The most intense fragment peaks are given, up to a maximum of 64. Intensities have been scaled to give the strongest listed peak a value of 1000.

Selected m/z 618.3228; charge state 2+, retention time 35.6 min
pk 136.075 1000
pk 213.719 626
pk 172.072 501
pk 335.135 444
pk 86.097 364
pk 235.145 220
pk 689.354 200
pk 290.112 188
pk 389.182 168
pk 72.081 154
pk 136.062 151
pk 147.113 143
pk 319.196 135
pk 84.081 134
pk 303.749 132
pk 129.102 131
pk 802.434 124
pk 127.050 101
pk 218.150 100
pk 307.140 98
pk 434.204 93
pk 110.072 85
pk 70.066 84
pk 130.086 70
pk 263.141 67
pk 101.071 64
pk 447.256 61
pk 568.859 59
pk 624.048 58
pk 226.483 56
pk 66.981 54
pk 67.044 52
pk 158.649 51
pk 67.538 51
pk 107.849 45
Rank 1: GNYVINQQTAK
Assignment confidence: very strong
Lower-ranked matches: none
Elemental formula: C53H86N16O18
Calculated mass: 1234.6306 Da
Intensity explained: 68%
Bonds covered: 8 of 10
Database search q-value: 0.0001
Species: Fructobacillus tropaeoli
Identified fragments: 72.08 immonium V | 84.08 immonium K-NH3 | 86.10 immonium L/I | 101.07 immonium Q | 129.10 y_1-H2O | 130.09 y_1-NH3 | 136.08 immonium Y | 147.11 y_1 | 172.07 b_2 | 218.15 y_2 | 235.15 internal-YV-CO | 263.14 internal-YV | 307.14 a_3 | 319.20 y_3 | 335.14 b_3 | 434.20 b_4 | 447.26 y_4 | 689.35 y_6 | 802.43 y_7

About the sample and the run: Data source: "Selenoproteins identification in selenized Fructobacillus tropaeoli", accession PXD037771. In terms of species, the sample is from Fructobacillus tropaeoli. Sample details: strain: CRL 2034; material: cell-free extract; medium: MRSf; time: 24 h growth; extract: size-exclusion chromatography selenium peak fraction, trypsin digest. Enzymatic digestion was performed using trypsin. The instrument was Q Exactive HF, and the fragmentation method was HCD.